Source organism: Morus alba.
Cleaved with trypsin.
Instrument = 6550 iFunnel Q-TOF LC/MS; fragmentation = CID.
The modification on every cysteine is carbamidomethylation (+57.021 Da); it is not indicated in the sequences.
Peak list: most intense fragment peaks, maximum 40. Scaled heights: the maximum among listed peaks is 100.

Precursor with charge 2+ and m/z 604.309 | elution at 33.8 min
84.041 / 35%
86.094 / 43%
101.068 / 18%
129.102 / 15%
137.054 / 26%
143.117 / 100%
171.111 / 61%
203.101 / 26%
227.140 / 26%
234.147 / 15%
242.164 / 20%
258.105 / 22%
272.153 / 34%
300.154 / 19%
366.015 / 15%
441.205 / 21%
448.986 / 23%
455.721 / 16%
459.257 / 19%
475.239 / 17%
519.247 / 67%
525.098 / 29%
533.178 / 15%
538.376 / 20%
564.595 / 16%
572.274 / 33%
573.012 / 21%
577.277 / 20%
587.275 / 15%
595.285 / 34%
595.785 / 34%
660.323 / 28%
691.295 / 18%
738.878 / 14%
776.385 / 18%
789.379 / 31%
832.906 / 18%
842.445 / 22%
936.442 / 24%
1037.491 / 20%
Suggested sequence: GITFENSAGPSK
Est. probability: 90%
Modified residues: none
Calculated mass: 1206.5881 Da
Explained intensity: 46%
From protein: Pectinesterase (L484_011120, W9QFI6)
Observed mass: 1206.603 Da
Identified fragments:
84.041 / 35% [?]
86.094 / 43% [imm L/I]
101.068 / 18% [?]
129.102 / 15% [y1-H2O]
137.054 / 26% [?]
143.117 / 100% [a2]
171.111 / 61% [b2]
203.101 / 26% [?]
227.140 / 26% [?]
234.147 / 15% [y2]
242.164 / 20% [?]
258.105 / 22% [?]
272.153 / 34% [?]
300.154 / 19% [?]
366.015 / 15% [?]
441.205 / 21% [?]
448.986 / 23% [?]
455.721 / 16% [?]
459.257 / 19% [y5]
475.239 / 17% [?]
519.247 / 67% [y10++]
525.098 / 29% [?]
533.178 / 15% [?]
538.376 / 20% [?]
564.595 / 16% [?]
572.274 / 33% [?]
573.012 / 21% [?]
577.277 / 20% [?]
587.275 / 15% [?]
595.285 / 34% [precursor-H2O++]
595.785 / 34% [precursor-NH3++]
660.323 / 28% [y7]
691.295 / 18% [?]
738.878 / 14% [?]
776.385 / 18% [?]
789.379 / 31% [y8]
832.906 / 18% [?]
842.445 / 22% [?]
936.442 / 24% [y9]
1037.491 / 20% [y10]